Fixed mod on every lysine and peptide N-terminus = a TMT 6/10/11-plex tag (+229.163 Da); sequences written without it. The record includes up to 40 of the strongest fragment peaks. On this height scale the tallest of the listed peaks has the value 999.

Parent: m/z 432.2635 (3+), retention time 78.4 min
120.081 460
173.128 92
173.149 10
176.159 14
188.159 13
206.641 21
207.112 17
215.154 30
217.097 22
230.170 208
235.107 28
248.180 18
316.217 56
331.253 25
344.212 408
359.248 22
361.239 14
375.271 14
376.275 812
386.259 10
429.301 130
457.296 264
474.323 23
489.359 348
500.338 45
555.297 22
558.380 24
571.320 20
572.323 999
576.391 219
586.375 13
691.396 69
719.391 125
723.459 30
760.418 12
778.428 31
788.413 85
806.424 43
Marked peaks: b3 = 572.323, y1 = 376.275, Imm-F = 120.081, b1 = 344.212, y2 = 489.359, b2 = 457.296, y3 = 576.391, cleaved tag = 230.170, a2 = 429.301, b4 = 719.391, b5-H2O = 788.413, a4 = 691.396, a1 = 316.217, b5 = 806.424, a5 = 778.428, y4 = 723.459, FS internal = 235.107, y3-H2O = 558.380, b3-NH3 = 555.297, y1-NH3 = 359.248, FS-H2O internal = 217.097, FS-CO internal = 207.112
Interpretation: NIDFSLK
Estimated probability: 99%
Other possibilities: none in contention
Formula: C54[13C]8H101N11[15N]2O16
Error: -0.9 ppm
Cleavages seen: 6 of 6
Protein: Apolipophorins (apolpp, Q9V496)
Protein's organism: Drosophila melanogaster
Measured neutral mass: 1293.769 Da

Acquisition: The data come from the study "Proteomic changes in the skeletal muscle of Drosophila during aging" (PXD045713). Species sampled: Drosophila melanogaster. Recorded for this sample: run type: fraction series; strain: w1118; material: thorax (skeletal muscle), male; mixed conditions: age 1 week and 8 weeks; fraction: 1. Protein cleavage by trypsin. Acquisition details: instrument Orbitrap Fusion, fragmentation HCD.